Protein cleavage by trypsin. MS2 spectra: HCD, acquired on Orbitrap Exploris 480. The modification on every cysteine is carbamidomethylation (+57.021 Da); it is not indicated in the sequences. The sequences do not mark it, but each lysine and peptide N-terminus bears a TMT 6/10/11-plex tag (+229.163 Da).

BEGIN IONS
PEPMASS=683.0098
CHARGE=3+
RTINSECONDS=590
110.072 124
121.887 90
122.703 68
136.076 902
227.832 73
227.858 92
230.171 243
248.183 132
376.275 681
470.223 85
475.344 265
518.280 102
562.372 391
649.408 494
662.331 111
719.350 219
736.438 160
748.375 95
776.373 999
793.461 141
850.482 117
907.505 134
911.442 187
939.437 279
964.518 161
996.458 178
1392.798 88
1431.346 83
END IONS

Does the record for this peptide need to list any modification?
The answer is no.

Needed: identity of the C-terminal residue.
K, lysine.

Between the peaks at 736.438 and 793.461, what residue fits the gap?
A difference of 57.023 is observed; it matches glycine (G), residue mass 57.021.

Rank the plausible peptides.
1. GGSSSGGGYGSGGGGSSSVK (very high)

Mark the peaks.
- imm(Y), 136.076
- cleaved tag, 230.171
- y1, 376.275
- y2, 475.344
- b4, 518.280
- y3, 562.372
- y4, 649.408
- b6, 662.331
- b7, 719.350
- y5, 736.438
- a8, 748.375
- b8, 776.373
- y6, 793.461
- y7, 850.482
- y8, 907.505
- a9, 911.442
- b9, 939.437
- y9, 964.518
- b10, 996.458

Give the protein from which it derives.
Keratin, type II cytoskeletal 2 epidermal (KRT2, P35908), residues 604 to 623.

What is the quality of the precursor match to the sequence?
Compared with the calculated m/z (683.0079), the error amounts to +2.7 ppm.

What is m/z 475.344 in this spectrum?
m/z 475.344 = y2; the last 2 residues (VK), charge 1+.

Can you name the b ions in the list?
b4, b6, b7, b8, b9 and b10.